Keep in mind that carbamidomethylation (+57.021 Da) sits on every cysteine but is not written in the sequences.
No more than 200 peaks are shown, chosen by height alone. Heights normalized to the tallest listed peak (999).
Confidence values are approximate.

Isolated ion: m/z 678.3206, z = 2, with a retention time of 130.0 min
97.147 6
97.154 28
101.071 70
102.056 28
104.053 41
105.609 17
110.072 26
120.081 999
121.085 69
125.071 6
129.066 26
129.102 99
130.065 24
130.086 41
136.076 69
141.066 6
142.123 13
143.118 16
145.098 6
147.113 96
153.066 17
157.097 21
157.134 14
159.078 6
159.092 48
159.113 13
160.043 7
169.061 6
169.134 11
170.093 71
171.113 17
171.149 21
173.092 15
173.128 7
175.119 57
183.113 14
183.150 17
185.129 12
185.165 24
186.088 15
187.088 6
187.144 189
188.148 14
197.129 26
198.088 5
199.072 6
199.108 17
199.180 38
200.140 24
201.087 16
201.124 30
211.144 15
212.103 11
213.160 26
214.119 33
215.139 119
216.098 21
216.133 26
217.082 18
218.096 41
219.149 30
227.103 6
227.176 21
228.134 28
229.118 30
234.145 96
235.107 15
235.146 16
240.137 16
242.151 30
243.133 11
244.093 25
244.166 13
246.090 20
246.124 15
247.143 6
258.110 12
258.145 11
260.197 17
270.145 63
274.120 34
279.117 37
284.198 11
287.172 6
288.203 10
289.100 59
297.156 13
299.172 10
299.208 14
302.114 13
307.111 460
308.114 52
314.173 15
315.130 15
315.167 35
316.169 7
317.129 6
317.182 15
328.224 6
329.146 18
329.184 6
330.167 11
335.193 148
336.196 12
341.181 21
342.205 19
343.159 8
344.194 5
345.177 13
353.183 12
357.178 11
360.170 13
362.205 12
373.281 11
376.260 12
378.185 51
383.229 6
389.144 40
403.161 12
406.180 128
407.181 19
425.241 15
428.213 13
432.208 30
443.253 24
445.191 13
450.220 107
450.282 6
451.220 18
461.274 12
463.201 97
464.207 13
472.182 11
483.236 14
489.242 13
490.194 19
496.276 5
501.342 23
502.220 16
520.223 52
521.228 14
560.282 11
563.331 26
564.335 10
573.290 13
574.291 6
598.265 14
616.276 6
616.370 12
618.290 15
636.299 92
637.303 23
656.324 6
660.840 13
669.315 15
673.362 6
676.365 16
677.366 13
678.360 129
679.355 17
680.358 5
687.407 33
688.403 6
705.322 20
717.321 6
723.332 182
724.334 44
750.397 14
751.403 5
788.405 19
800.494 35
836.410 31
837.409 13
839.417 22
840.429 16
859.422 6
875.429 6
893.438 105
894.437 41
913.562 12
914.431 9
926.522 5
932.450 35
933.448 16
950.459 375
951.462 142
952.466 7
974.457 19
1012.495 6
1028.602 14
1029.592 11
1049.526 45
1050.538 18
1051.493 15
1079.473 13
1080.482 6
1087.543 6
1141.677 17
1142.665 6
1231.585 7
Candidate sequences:
* (+27.99)-MFVGGLSWDTSK | 85%
Chemical formula: C61H90N14O19S
Error: +2.9 ppm
Backbone bonds with an ion: 11 of 11
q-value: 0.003
From protein: Heterogeneous nuclear ribonucleoprotein A/B (Hnrnpab, Q99020)
Protein's organism: Mus musculus
Measured neutral mass: 1354.627 Da
Order not shown by the fragments: none
Marked peaks: 147.113 [y1], 234.145 [y2], 335.193 [y3], 450.220 [y4], 636.299 [y5], 723.332 [y6], 836.410 [y7], 893.438 [y8], 950.459 [y9], 1049.526 [y10], 160.043 [b1], 307.111 [b2], 406.180 [b3], 463.201 [b4], 520.223 [b5], 129.102 [y1-18], 130.086 [y1-17], 216.133 [y2-18], 317.182 [y3-18], 432.208 [y4-18], 618.290 [y5-18], 705.322 [y6-18], 875.429 [y8-18], 932.450 [y9-18], 289.100 [b2-18], 445.191 [b4-18], 279.117 [a2], 378.185 [a3], 669.315 [p-18^2+], 143.118 [internal GL-28], 157.097 [internal VG], 171.113 [internal GL], 173.128 [internal LS-28], 183.113 [internal LS-18], 199.072 [internal DT-18], 201.124 [internal LS], 214.119 [internal VGG], 217.082 [internal DT], 219.149 [internal FV-28], 228.134 [internal GGL], 240.137 [internal GLS-18], 246.124 [internal SW-28], 247.143 [internal FV], 258.145 [internal GLS], 274.120 [internal SW], 302.114 [internal WD], 315.167 [internal GGLS], 389.144 [internal SWD], 403.161 [internal WDT], 490.194 [internal SWDT], 104.053 [M immonium], 120.081 [F immonium], 159.092 [W immonium], 121.085 [F immonium isotope], 235.146 [y2 isotope], 308.114 [b2 isotope], 316.169 [internal GGLS isotope], 336.196 [y3 isotope], 407.181 [b3 isotope], 451.220 [y4 isotope], 464.207 [b4 isotope], 521.228 [b5 isotope], 637.303 [y5 isotope], 724.334 [y6 isotope], 837.409 [y7 isotope], 894.437 [y8 isotope], 933.448 [y9-18 isotope], 951.462 [y9 isotope], 952.466 [y9 2nd isotope], 1050.538 [y10 isotope]

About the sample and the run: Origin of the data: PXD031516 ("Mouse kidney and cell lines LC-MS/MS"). Origin (species): Mus musculus. Recorded for this sample: genotype: wild type. The enzyme used for digestion was trypsin. Note that fragmentation was by HCD.